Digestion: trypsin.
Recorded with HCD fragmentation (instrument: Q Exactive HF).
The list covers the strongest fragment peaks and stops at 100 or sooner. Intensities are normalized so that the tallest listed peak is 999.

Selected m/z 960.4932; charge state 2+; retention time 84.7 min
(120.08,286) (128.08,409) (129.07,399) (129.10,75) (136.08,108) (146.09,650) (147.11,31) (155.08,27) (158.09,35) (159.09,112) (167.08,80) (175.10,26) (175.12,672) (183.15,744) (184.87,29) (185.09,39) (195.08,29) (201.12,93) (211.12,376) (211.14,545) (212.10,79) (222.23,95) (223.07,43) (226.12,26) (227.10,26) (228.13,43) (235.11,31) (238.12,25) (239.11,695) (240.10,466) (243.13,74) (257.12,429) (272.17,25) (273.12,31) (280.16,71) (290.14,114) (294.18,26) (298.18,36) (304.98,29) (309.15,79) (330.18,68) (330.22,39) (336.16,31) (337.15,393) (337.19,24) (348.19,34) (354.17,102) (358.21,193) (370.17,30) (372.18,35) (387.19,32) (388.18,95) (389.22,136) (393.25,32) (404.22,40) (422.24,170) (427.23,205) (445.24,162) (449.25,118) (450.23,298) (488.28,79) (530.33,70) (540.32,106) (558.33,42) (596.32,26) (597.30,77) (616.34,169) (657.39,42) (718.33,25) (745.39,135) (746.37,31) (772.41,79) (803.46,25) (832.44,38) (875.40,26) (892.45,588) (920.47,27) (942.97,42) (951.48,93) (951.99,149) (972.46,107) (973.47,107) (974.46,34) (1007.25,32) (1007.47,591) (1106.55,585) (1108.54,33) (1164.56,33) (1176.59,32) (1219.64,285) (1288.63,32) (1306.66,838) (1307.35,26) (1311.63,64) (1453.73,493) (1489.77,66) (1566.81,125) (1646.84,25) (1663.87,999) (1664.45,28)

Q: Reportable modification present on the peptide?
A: Negative.

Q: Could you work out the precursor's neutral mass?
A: The m/z less the proton mass (1.00728), all multiplied by 2, is 1918.972 Da.

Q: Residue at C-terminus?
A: R (arginine).

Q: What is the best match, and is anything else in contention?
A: QQPLFSLVDFEQVVDR
How sure: very high, 99%
Close rivals: none close

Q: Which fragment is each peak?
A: imm. F (120.08), y1-NH3 (158.09), y1 (175.12), internal PL-CO (183.15), internal SL (201.12), internal PL (211.14), internal QP (226.12), internal QV (228.13), internal FS (235.11), b2-H2O (239.11), b2-NH3 (240.10), b2 (257.12), y2-NH3 (273.12), y2 (290.14), internal LFS-H2O (330.18), b3-H2O (336.16), b3-NH3 (337.15), internal LFS (348.19), b3 (354.17), internal PLF (358.21), y3 (389.22), internal PLFS (445.24), b4-H2O (449.25), b4-NH3 (450.23), y4 (488.28), internal PLFSL (558.33), b5-H2O (596.32), b5-NH3 (597.30), y5 (616.34), internal PLFSLV (657.39), y6 (745.39), y14²⁺ (832.44), y7 (892.45), precursor-H2O²⁺ (951.48), precursor-NH3²⁺ (951.99), y8 (1007.47), y9 (1106.55), y10 (1219.64), y11 (1306.66), y12 (1453.73), y13 (1566.81), y14-NH3 (1646.84), y14 (1663.87)

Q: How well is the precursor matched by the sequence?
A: The calculated m/z is 960.4967, so the error is -3.7 ppm.

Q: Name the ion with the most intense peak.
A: m/z: 1663.87 | Ion: y14 | Description: the last 14 residues (PLFSLVDFEQVVDR), charge 1+

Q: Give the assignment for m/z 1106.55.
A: The peak at m/z 1106.55 is y9: the last 9 residues (VDFEQVVDR), charge 1+.

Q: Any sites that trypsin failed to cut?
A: No.